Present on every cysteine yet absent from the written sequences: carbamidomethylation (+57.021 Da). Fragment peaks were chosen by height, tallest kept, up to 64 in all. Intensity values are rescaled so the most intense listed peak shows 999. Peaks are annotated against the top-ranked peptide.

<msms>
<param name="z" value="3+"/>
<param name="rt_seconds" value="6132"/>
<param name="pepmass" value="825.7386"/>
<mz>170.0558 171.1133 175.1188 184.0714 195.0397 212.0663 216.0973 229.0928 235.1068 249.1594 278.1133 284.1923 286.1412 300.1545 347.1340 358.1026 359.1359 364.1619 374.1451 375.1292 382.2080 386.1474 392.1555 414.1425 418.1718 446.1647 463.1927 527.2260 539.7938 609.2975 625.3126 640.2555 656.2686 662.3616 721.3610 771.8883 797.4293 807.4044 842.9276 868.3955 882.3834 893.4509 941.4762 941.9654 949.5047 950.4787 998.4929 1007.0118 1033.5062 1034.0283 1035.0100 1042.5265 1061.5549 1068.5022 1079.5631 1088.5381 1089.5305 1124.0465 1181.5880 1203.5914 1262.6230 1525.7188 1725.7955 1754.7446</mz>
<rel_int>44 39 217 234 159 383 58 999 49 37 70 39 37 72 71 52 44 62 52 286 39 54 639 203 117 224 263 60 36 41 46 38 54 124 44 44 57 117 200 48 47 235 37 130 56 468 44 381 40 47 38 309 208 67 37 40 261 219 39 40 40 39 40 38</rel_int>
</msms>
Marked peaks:
y1 +R 175.1188
y5 662.3616
y8++ +PYR 539.7938
y11++ +YAE 721.3610
y12++ +T 771.8883
y13++ +A 807.4044
y14++ +A 842.9276
y15++ +T 893.4509
y16++ +N 950.4787
y17++ +L 1007.0118
y18++ +A 1042.5265
y19++ +Y 1124.0465
b2 +NN 229.0928
b3 +Y 392.1555
b4 +A 463.1927
y8-NH3 1061.5549
y16-H2O++ 941.4762
y16-NH3++ 941.9654
y17-NH3++ 998.4929
y18-NH3++ 1034.0283
b2-NH3 212.0663
b3-H2O 374.1451
b3-NH3 375.1292
b4-NH3 446.1647
a3 364.1619
NT internal 216.0973
YA internal 235.1068
NY internal 278.1133
Potential peptides:
- NNYALNTAATYAEPYRPVQYR - 0.99
Monoisotopic mass: 2474.1979 Da
Error: -1.6 ppm
Explained intensity: 71%
Bonds covered: 12 of 20
Protein: Plakophilin-4 (Pkp4, Q68FH0)
Protein positions: 467-487
Protein's organism: Mus musculus
Neutral mass: 2474.194 Da
Residues whose order the peaks leave open: Y11-E13, P14-R16, P17-Y20

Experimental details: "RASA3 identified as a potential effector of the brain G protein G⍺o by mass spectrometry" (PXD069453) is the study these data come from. Organism(s): Mus musculus. Recorded for this sample: material: whole brain lysate immunoprecipitate; treatment: control IgG IP; extract: gel plug in-gel tryptic digest. Enzymatic digestion was performed using trypsin. Peptides were fragmented with HCD and the spectra were recorded on Q Exactive Plus.